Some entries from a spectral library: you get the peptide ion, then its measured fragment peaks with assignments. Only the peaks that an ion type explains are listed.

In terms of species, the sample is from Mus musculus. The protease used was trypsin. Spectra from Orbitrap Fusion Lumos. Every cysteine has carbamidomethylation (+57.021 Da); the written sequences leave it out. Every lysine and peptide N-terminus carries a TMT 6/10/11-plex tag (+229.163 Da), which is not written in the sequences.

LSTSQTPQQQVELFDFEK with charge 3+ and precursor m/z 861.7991
120.08 [21] = Imm-F
198.12 [8] = internal-PQ-CO
226.12 [48] = internal-PQ
229.12 [13] = internal-VE
230.17 [100] = cleaved tag
257.12 [19] = internal-QQ
315.26 [11] = a1
343.26 [21] = b1
354.18 [24] = internal-PQQ
376.28 [69] = y1
430.29 [18] = b2
482.24 [14] = internal-PQQQ
505.32 [25] = y2
531.34 [17] = b3
618.37 [29] = b4
652.39 [45] = y3
718.43 [19] = a5
728.41 [12] = b5-H2O
746.43 [61] = b5
767.42 [27] = y4
819.48 [20] = a6
829.46 [12] = b6-H2O
847.47 [82] = b6
914.48 [21] = y5
1027.57 [9] = y6
1072.59 [12] = b8
1073.59 [14] = b8 iso1
1156.61 [10] = y7
1157.61 [12] = y7 iso1
Conf.: 99%

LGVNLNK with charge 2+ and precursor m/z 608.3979
230.17 [100] = cleaved tag
315.26 [9] = a1
343.26 [14] = b1
376.28 [29] = y1
400.28 [13] = b2
490.32 [8] = y2
499.35 [6] = b3
613.39 [11] = b4
717.45 [7] = y4
873.54 [7] = y6
Conf.: 99%

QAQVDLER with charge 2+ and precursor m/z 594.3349
158.09 [12] = y1-NH3
175.12 [100] = y1
200.10 [8] = internal-AQ
215.10 [6] = internal-VD
230.17 [67] = cleaved tag
287.14 [10] = y2-NH3
304.16 [7] = y2
330.23 [18] = a1
358.23 [37] = b1
417.25 [84] = y3
429.27 [23] = b2
529.33 [9] = a3
532.27 [7] = y4
557.33 [50] = b3
656.39 [15] = b4
754.39 [9] = b5-NH3
771.42 [90] = b5
830.44 [23] = y7
884.50 [11] = b6
1013.54 [7] = b7
Conf.: 99%

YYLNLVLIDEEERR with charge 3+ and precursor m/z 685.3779
136.08 [33] = Imm-Y
166.11 [25] = y2^2+
175.12 [42] = y1
230.17 [100] = cleaved tag
331.22 [11] = y2
359.68 [13] = y5^2+
393.23 [15] = b1
556.30 [24] = b2
669.38 [28] = b3
783.42 [70] = b4
896.51 [31] = b5
995.57 [14] = b6
Conf.: 99%

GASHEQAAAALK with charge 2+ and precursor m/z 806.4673
230.17 [100] = cleaved tag
287.19 [5] = b1
358.23 [7] = b2
376.28 [44] = y1
417.27 [11] = a3
445.26 [12] = b3
455.73 [10] = b7^2+
489.36 [14] = y2
554.33 [17] = a4
560.40 [9] = y3
582.32 [14] = b4
631.43 [9] = y4
683.37 [9] = a5
702.47 [10] = y5
711.36 [11] = b5
773.51 [9] = y6
839.42 [25] = b6
910.46 [13] = b7
981.49 [17] = b8
1030.61 [5] = y8
1052.53 [11] = b9
1123.57 [7] = b10
Conf.: 99%

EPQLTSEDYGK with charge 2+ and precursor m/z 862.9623
136.08 [3] = Imm-Y
198.12 [5] = internal-PQ-CO
226.12 [28] = internal-PQ
230.17 [100] = cleaved tag
331.22 [46] = a1
339.20 [9] = internal-PQL
359.21 [46] = b1
376.28 [17] = y1
433.30 [17] = y2
456.27 [5] = b2
556.33 [8] = a3
584.32 [14] = b3
596.36 [32] = y3
669.41 [8] = a4
697.41 [7] = b4
711.39 [8] = y4
798.46 [4] = b5
840.43 [6] = y5
927.46 [12] = y6
1028.51 [12] = y7
1129.56 [8] = b8
1141.59 [8] = y8
1348.69 [3] = y10-H2O
1366.70 [13] = y10
Conf.: 99%